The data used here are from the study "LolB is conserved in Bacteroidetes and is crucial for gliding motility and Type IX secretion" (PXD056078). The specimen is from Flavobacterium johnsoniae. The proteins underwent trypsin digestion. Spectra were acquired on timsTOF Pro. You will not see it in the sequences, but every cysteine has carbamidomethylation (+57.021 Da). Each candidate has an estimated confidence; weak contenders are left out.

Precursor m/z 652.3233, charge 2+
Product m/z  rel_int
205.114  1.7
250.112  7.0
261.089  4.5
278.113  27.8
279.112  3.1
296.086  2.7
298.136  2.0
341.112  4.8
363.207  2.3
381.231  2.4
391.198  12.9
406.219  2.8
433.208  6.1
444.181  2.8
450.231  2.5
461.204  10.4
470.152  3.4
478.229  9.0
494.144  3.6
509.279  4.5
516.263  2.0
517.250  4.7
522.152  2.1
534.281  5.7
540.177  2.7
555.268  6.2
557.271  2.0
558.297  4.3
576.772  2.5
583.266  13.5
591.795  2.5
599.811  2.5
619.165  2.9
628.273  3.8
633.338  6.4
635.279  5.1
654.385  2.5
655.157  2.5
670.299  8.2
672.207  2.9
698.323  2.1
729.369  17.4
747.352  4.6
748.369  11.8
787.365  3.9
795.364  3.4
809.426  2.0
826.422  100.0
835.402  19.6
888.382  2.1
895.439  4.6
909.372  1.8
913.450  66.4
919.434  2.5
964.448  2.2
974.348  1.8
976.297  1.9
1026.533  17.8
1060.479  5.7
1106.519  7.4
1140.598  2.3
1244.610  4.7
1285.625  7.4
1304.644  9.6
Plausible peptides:
1. YNISPGYQHPK (prob. 99%)
Modified residues: none | Calculated monoisotopic mass: 1302.6357 Da | Error: -2.8 ppm | Intensity explained: 59% | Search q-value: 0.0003 | Source protein: TonB-dependent receptor, plug (Fjoh_1438, A5FJZ8) | Position in protein: 546-556 | Taxon: Flavobacterium johnsoniae | Neutral mass: 1302.632 Da | Specificity: one end was not made by the enzyme
Ion assignments:
- y3, 381.231
- y4, 509.279
- y6, 729.369
- y7, 826.422
- y8, 913.450
- y9, 1026.533
- y10, 1140.598
- b2, 278.113
- b3, 391.198
- b4, 478.229
- b7, 795.364
- b9, 1060.479
- y8-H2O, 895.439
- b2-NH3, 261.089
- b4-NH3, 461.204
- b5-H2O, 557.271
- a3, 363.207
- a4, 450.231